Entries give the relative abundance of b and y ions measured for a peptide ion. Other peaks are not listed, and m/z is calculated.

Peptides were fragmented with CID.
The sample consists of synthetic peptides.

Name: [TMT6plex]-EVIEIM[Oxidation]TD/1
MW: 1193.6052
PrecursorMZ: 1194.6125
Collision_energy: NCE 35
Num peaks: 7
359.213 7 b1
458.281 19 b2
571.365 30 b3
700.408 92 b4
813.492 100 b5
960.527 38 b6
1061.575 25 b7

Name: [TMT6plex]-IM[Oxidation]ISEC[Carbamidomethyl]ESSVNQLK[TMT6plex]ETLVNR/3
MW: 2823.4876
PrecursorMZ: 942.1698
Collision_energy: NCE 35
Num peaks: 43
289.162 5 y2
301.685 2 y5^2+
343.254 29 b1
388.230 10 y3
490.290 17 b2
501.314 12 y4
544.835 12 y7^2+
601.377 12 y8^2+
602.362 45 y5
603.374 26 b3
665.406 12 y9^2+
690.406 10 b4
722.428 29 y10^2+
731.405 31 y6
771.962 24 y11^2+
815.478 29 y12^2+
819.448 43 b5
858.994 50 y13^2+
923.515 55 y14^2+
979.479 10 b6
1003.531 64 y15^2+
1047.552 24 b14^2+
1068.052 17 y16^2+
1088.662 31 y7
1108.522 31 b7
1111.568 100 y17^2+
1162.598 10 b16^2+
1168.110 52 y18^2+
1195.554 14 b8
1201.747 31 y8
1219.140 17 b17^2+
1241.628 38 y19^2+
1268.674 17 b18^2+
1282.586 10 b9
1325.695 43 b19^2+
1329.805 7 y9
1381.654 5 b10
1443.848 19 y10
1495.697 2 b11
1542.917 2 y11
1623.756 2 b12
1629.948 2 y12
1736.840 2 b13

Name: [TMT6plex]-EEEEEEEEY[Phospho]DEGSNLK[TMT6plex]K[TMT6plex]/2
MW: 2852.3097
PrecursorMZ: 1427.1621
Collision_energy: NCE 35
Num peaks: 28
488.255 8 b2
617.298 15 b3
733.534 12 y2
746.341 19 b4
846.618 10 y3
875.383 25 b5
960.661 12 y4
989.974 2 y12^2+
1004.426 29 b6
1047.693 11 y5
1054.495 4 y13^2+
1104.714 43 y6
1119.017 2 y14^2+
1133.468 40 b7
1183.538 3 y15^2+
1233.757 100 y7
1239.528 24 b16^2+
1248.059 6 y16^2+
1262.511 33 b8
1348.784 35 y8
1505.541 11 b9
1591.813 11 y9
1620.568 72 b10
1720.856 4 y10
1749.610 23 b11
1806.632 4 b12
1849.898 1 y11
1978.941 4 y12

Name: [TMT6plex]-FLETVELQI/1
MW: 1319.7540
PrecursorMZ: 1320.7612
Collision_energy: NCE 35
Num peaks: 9
377.239 2 b1
490.323 4 b2
619.365 16 b3
702.403 6 y6
720.413 20 b4
819.481 33 b5
948.524 83 b6
1061.608 92 b7
1189.667 100 b8

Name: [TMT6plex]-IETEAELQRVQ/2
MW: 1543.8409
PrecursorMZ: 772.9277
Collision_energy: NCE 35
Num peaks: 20
343.254 13 b1
402.246 4 y3
472.297 19 b2
486.759 3 y8^2+
530.305 5 y4
573.345 6 b3
601.804 5 y10^2+
643.389 35 y5
650.359 100 b9^2+
699.893 58 b10^2+
702.387 33 b4
843.468 27 y7
902.467 48 b6
972.511 11 y8
1015.551 16 b7
1073.559 25 y9
1143.609 10 b8
1202.601 27 y10
1299.711 3 b9
1398.779 1 b10

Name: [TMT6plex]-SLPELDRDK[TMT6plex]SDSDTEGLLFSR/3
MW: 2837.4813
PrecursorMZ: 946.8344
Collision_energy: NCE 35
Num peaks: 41
317.202 7 b1
411.229 2 y7^2+
430.286 13 b2
527.339 1 b3
562.783 1 y10^2+
578.314 12 b8^2+
620.296 2 y11^2+
635.388 4 y5
656.382 11 b4
663.812 2 y12^2+
692.409 21 y6
756.943 7 b9^2+
769.466 6 b5
800.459 8 b10^2+
821.452 7 y7
842.441 29 y13^2+
857.972 100 b11^2+
884.493 42 b6
899.955 5 y14^2+
901.488 7 b12^2+
922.499 68 y8
959.002 43 b13^2+
978.005 45 y15^2+
1035.519 2 y16^2+
1037.526 4 y9
1040.594 5 b7
1074.047 13 b15^2+
1092.061 14 y17^2+
1102.558 2 b16^2+
1124.558 49 y10
1155.621 14 b8
1156.582 10 y18^2+
1159.100 6 b17^2+
1205.108 12 y19^2+
1215.642 7 b18^2+
1239.585 2 y11
1261.650 8 y20^2+
1289.176 4 b19^2+
1326.617 5 y12
1332.692 23 b20^2+
1683.875 7 y13

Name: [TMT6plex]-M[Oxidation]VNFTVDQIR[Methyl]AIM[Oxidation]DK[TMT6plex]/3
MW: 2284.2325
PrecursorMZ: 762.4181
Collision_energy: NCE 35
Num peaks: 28
376.276 90 y1
377.206 20 b1
476.274 12 b2
491.303 9 y2
496.792 2 y6^2+
553.334 4 y7^2+
590.317 6 b3
617.363 71 y8^2+
638.338 11 y3
674.876 7 y9^2+
724.411 8 y10^2+
732.398 11 b10^2+
737.385 7 b4
751.422 5 y4
767.916 5 b11^2+
774.935 12 y11^2+
822.459 14 y5
824.458 7 b12^2+
838.433 7 b5
848.469 9 y12^2+
897.976 8 b13^2+
905.490 23 y13^2+
937.501 7 b6
955.024 100 y14^2+
992.576 5 y6
1052.528 55 b7
1180.587 7 b8
1293.671 4 b9

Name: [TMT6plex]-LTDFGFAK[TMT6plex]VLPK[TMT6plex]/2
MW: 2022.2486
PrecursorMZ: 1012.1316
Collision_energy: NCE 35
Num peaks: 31
343.254 5 b1
376.276 12 y1
444.302 4 b2
473.328 89 y2
557.392 2 y6^2+
559.329 48 b3
586.413 18 y3
630.926 4 y7^2+
659.437 4 y8^2+
669.895 15 b8^2+
685.481 11 y4
706.397 8 b4
719.429 21 b9^2+
732.971 48 y9^2+
763.419 6 b5
775.971 42 b10^2+
790.484 8 y10^2+
824.497 4 b11^2+
841.008 12 y11^2+
910.487 11 b6
981.524 14 b7
1042.739 13 y5
1113.776 10 y6
1260.844 4 y7
1317.866 13 y8
1338.782 27 b8
1437.851 49 b9
1464.934 42 y9
1550.935 100 b10
1579.961 6 y10
1681.009 9 y11

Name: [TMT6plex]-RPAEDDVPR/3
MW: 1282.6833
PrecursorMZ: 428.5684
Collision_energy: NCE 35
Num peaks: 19
175.119 12 y1
193.639 2 b1^2+
272.172 12 y2
277.684 2 b3^2+
342.206 11 b4^2+
365.672 1 y6^2+
371.240 47 y3
386.271 4 b1
399.719 54 b5^2+
401.190 3 y7^2+
449.717 3 y8^2+
457.232 100 b6^2+
486.267 21 y4
506.767 20 b7^2+
554.361 2 b3
555.293 5 b8^2+
601.294 9 y5
730.337 2 y6
898.427 2 y8

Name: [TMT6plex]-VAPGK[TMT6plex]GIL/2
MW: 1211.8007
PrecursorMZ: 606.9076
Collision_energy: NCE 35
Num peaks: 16
302.207 2 y3
329.239 50 b1
330.236 7 y4^2+
400.276 59 b2
407.273 7 y6^2+
442.792 9 y7^2+
456.308 16 b5^2+
484.818 23 b6^2+
497.328 3 b3
541.360 100 b7^2+
554.350 3 b4
659.465 4 y4
716.487 8 y5
813.540 99 y6
884.577 60 y7
968.629 1 b6

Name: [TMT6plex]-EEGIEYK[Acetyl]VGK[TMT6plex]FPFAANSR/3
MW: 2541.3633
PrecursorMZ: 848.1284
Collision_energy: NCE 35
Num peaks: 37
359.213 11 b1
376.194 5 y3
447.231 7 y4
488.255 18 b2
518.268 6 y5
545.277 13 b3
610.324 2 b8^2+
633.861 4 y9^2+
658.361 15 b4
662.372 35 y10^2+
665.337 3 y6
711.906 25 y11^2+
762.389 58 y7
787.404 38 b5
796.959 20 y12^2+
817.464 100 b10^2+
878.491 32 y13^2+
890.998 70 b11^2+
909.458 32 y8
943.012 17 y14^2+
950.467 14 b6
999.554 16 y15^2+
1013.059 15 b13^2+
1028.065 37 y16^2+
1048.577 22 b14^2+
1084.096 13 b15^2+
1092.586 41 y17^2+
1120.572 21 b7
1141.117 11 b16^2+
1184.633 19 b17^2+
1219.641 17 b8
1266.716 3 y9
1276.662 3 b9
1323.737 16 y10
1422.806 7 y11
1592.911 1 y12
1780.989 1 b11

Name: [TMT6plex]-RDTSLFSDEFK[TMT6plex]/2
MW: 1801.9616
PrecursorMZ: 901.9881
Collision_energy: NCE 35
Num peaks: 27
376.276 32 y1
386.271 10 b1
401.735 1 b5^2+
475.269 1 b6^2+
501.298 14 b2
518.785 2 b7^2+
523.344 31 y2
557.803 2 y7^2+
576.298 5 b8^2+
601.319 1 y8^2+
602.346 4 b3
652.387 100 y3
689.378 2 b4
714.354 10 b10^2+
767.414 9 y4
802.462 7 b5
854.446 11 y5
949.530 7 b6
1001.514 6 y6
1036.562 3 b7
1114.598 5 y7
1151.589 100 b8
1201.630 6 y8
1280.632 18 b9
1302.678 23 y9
1417.705 15 y10
1427.700 11 b10

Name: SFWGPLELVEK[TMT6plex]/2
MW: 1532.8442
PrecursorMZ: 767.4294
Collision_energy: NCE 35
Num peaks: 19
235.108 5 b2
376.276 42 y1
423.760 3 y5^2+
478.208 13 b4
480.302 4 y6^2+
505.318 76 y2
557.339 18 y8^2+
604.387 51 y3
650.379 100 y9^2+
688.345 22 b6
717.471 58 y4
723.913 16 y10^2+
817.388 11 b7
846.513 15 y5
930.472 15 b8
1029.540 33 b9
1056.650 18 y7
1113.672 20 y8
1158.583 12 b10